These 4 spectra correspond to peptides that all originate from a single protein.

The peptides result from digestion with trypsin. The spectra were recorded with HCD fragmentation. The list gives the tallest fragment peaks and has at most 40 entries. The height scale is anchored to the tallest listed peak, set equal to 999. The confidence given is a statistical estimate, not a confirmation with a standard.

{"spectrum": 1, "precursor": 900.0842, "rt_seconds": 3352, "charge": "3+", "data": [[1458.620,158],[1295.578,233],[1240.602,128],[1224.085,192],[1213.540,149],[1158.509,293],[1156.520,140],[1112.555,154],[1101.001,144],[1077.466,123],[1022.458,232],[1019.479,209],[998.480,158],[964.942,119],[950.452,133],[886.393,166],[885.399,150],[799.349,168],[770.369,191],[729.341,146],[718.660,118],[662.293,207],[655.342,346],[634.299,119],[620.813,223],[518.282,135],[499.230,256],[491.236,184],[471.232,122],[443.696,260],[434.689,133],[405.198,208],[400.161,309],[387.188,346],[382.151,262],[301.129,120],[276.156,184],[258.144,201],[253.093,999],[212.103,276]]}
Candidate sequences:
- HDFVYHSIIQYHC[Carbamidomethyl]IDDHIEEK (prob. 99%)
Matched peaks:
b2	253.09
y2-H2O	258.14
y2	276.16
internal-YH	301.13
b3-H2O	382.15
y3-H2O	387.19
b3	400.16
y3	405.20
b7-H2O^2	434.69
b7^2	443.70
a4	471.23
b8-H2O^2	491.24
b4	499.23
y4	518.28
b10^2	620.81
a5	634.30
y5	655.34
b5	662.29
y6	770.37
b6	799.35
y7	885.40
b7	886.39
y15^2	950.45
b15^2	964.94
y8	998.48
b16^2	1022.46
b9	1112.56
y9	1158.51
b10	1240.60
y10	1295.58
y11	1458.62

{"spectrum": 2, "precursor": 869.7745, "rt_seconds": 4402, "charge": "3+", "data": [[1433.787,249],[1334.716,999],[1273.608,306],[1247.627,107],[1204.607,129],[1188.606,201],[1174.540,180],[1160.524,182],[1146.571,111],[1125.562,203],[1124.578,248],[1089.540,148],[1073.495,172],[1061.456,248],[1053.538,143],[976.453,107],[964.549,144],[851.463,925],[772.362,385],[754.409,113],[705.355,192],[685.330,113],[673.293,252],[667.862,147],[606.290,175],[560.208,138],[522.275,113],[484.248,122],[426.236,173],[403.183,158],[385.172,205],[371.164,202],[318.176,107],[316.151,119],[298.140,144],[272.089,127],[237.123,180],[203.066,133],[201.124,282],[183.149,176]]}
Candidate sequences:
- LSDSVSYGDHIVPIC[Carbamidomethyl]LPHEELVK (prob. 99%)
Matched peaks:
b2	201.12
internal-SD	203.07
b3-H2O	298.14
b3	316.15
b4-H2O	385.17
b4	403.18
y7^2	426.24
internal-PHEEL	606.29
y11^2	667.86
internal-PHEELV	705.36
y6	754.41
y7	851.46
y8	964.55
y18^2	1053.54
b10	1061.46
y9	1124.58
b11	1174.54
y22^2	1247.63
b12	1273.61
y11	1334.72
y12	1433.79

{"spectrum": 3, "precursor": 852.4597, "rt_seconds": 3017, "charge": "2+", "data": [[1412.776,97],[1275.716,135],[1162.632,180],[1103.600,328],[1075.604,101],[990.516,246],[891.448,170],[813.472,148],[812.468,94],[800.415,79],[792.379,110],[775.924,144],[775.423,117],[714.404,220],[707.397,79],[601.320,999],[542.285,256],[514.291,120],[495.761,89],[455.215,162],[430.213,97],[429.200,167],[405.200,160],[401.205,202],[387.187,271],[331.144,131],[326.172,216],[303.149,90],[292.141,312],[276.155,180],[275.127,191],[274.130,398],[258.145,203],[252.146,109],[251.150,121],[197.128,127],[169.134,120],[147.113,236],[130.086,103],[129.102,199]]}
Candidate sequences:
- GPHHLSYVVLPVEEK (prob. 99%)
Matched peaks:
y1-H2O	129.10
y1-NH3	130.09
y1	147.11
internal-PV-CO	169.13
internal-PV	197.13
internal-HL	251.15
y2-H2O	258.15
b3-H2O	274.13
internal-HH	275.13
y2	276.16
b3	292.14
internal-PVE	326.17
y3-H2O	387.19
a4	401.21
y3	405.20
b4	429.20
internal-PVEE	455.22
b9^2	495.76
a5	514.29
b5	542.29
y5	601.32
y6	714.40
y13^2	775.42
y13^2 isotope	775.92
b7	792.38
y7	813.47
b8	891.45
b9	990.52
y9	1075.60
b10	1103.60
y10	1162.63
y11	1275.72
y12	1412.78

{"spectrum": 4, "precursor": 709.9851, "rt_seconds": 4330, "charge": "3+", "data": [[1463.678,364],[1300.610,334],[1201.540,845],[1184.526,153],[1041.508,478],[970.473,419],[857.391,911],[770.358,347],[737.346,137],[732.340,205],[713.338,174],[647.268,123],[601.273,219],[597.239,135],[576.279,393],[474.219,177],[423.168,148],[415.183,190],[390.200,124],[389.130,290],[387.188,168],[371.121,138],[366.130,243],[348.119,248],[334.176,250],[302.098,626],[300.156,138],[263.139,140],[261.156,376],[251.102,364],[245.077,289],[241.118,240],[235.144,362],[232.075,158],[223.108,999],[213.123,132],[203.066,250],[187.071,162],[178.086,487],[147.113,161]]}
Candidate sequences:
- YSDEGIYVC[Carbamidomethyl]AISGHWENK (prob. 99%)
Matched peaks:
y1	147.11
internal-EG	187.07
internal-SD	203.07
a2	223.11
internal-C[Carbamidomethyl]A	232.08
internal-YV-CO	235.14
internal-DE	245.08
b2	251.10
y2	261.16
internal-YV	263.14
internal-EGI	300.16
internal-DEG	302.10
internal-GIY	334.18
b3-H2O	348.12
b3	366.13
internal-SDEG	389.13
y3	390.20
internal-DEGI	415.18
internal-YVC[Carbamidomethyl]	423.17
y4	576.28
y10^2	601.27
b6-H2O	647.27
y5	713.34
y12^2	732.34
y6	770.36
y7	857.39
y8	970.47
y9	1041.51
y10-NH3	1184.53
y10	1201.54
y11	1300.61
y12	1463.68

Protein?
Haptoglobin (J7FHC4, Leucoraja erinaceus).

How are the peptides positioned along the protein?
HDFVYHSIIQYHCIDDHIEEK (111-131), YSDEGIYVCAISGHWENK (132-149), LSDSVSYGDHIVPICLPHEELVK (276-298), GPHHLSYVVLPVEEK (315-329).

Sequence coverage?
The peptides include 77 of the 417 residues of the protein (18%).